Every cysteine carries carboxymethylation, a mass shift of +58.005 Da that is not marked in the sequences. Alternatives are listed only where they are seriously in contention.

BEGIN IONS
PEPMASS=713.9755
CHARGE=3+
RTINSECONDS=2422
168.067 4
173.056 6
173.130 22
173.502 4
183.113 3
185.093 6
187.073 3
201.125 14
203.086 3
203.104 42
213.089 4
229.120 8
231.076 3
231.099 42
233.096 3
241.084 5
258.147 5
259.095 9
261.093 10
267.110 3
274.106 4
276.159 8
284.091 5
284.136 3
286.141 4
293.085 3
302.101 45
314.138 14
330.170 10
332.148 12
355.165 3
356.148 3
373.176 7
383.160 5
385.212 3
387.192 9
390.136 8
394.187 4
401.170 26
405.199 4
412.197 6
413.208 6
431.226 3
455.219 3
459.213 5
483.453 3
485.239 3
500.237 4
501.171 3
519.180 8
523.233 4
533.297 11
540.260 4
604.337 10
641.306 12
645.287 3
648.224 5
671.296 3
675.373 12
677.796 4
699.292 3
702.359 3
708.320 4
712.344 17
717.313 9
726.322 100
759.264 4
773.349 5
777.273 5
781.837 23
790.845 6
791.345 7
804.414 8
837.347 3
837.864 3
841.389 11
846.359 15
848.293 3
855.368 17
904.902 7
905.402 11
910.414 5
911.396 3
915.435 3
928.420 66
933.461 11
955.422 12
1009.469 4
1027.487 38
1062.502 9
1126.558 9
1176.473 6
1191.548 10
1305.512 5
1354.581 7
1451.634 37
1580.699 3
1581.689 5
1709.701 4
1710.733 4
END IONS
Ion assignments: 276.16 [y2 +EK]; 405.20 [y3 +E]; 203.10 [y3++]; 533.30 [y4 +K]; 604.34 [y5 +A]; 675.37 [y6 +A]; 804.41 [y7 +E]; 933.46 [y8 +E]; 1062.50 [y9 +E]; 1191.55 [y10 +E]; 1354.58 [y11 +M[Dioxidation]]; 677.80 [y11++]; 1451.63 [y12 +P]; 726.32 [y12++]; 790.85 [y13++ +E]; 1709.70 [y14 +E]; 855.37 [y14++]; 904.90 [y15++ +V]; 955.42 [y16++ +T]; 231.10 [b2 +TE]; 332.15 [b3 +T]; 258.15 [y2-H2O]; 387.19 [y3-H2O]; 717.31 [y12-H2O++]; 781.84 [y13-H2O++]; 846.36 [y14-H2O++]; 213.09 [b2-H2O]; 314.14 [b3-H2O]; 413.21 [b4-H2O]; 671.30 [b6-H2O]; 173.13 [TV-CO internal]; 183.11 [TV-H2O internal]; 201.13 [TV internal]; 229.12 [VE internal]; 233.10 [PM[Dioxidation]-CO internal]; 241.08 [EE-H2O internal]; 259.10 [EE internal]; 261.09 [PM[Dioxidation] internal]; 293.09 [M[Dioxidation]E internal]; 330.17 [ETV internal]; 356.15 [EEP internal]; 390.14 [EPM[Dioxidation] internal]; 401.17 [EEAA internal]; 455.22 [VEEP internal]; 459.21 [ETVE internal]; 519.18 [EEPM[Dioxidation] internal]; 648.22 [PM[Dioxidation]EEE internal]; 791.35 [y13++ iso1]; 905.40 [y15++ iso1]
Candidates, best first:
1. TETVEEPM[Dioxidation]EEEEAAKEEK | high
Mods: dioxidation on M8
Chemical formula: C86H138N20O41S
Mass error: -0.1 ppm
Share of listed intensity explained: 63%
Bonds covered: 15 of 17
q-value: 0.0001
Precursor neutral mass: 2138.905 Da
Residues whose order the peaks leave open: T1-E2, E17-K18

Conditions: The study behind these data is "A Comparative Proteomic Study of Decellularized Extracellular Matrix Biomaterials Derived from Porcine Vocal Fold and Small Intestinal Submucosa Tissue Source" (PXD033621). Material from Sus scrofa was analysed. Conditions of this sample: material: small intestinal submucosa; treatment: decellularized (commercial). Proteolysis: trypsin. The measurements were made on Orbitrap Fusion.